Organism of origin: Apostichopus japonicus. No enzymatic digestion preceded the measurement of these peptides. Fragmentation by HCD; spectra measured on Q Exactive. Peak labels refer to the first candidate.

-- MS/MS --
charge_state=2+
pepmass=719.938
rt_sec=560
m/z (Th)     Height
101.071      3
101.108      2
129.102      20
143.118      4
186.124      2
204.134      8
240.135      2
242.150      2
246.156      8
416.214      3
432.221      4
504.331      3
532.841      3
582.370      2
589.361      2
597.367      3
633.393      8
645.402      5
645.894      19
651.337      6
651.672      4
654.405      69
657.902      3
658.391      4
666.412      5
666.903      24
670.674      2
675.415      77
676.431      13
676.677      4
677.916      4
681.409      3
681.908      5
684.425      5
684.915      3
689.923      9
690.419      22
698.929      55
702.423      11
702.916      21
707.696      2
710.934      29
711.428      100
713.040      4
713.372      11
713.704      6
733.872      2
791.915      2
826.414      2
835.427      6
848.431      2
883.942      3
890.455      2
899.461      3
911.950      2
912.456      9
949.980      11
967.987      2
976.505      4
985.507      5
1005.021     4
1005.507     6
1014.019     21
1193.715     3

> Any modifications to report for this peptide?
No, none to report.

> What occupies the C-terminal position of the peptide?
Alanine (A).

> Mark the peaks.
246.156 -> y2 | 432.221 -> y4 | 242.150 -> b2 | 582.370 -> b5 | 504.331 -> b8^2+ | 532.841 -> b9^2+ | 1193.715 -> b10 | 597.367 -> b10^2+ | 675.415 -> b11^2+ | 654.405 -> y11-H2O^2+ | 666.412 -> b11-H2O^2+ | 666.903 -> b11-NH3^2+ | 710.934 -> precursor-H2O^2+ | 711.428 -> precursor-NH3^2+ | 101.071 -> Imm-Q

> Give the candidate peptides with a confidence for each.
IQLARRIRGERA
Probability correct: 0.95
Competing matches: none

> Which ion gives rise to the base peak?
m/z 711.428, ion precursor-NH3^2+, the whole peptide after loss of ammonia.

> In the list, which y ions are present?
y2 and y4.

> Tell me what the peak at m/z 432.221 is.
The ion y4 accounts for m/z 432.221: the last 4 residues (GERA), charge 1+.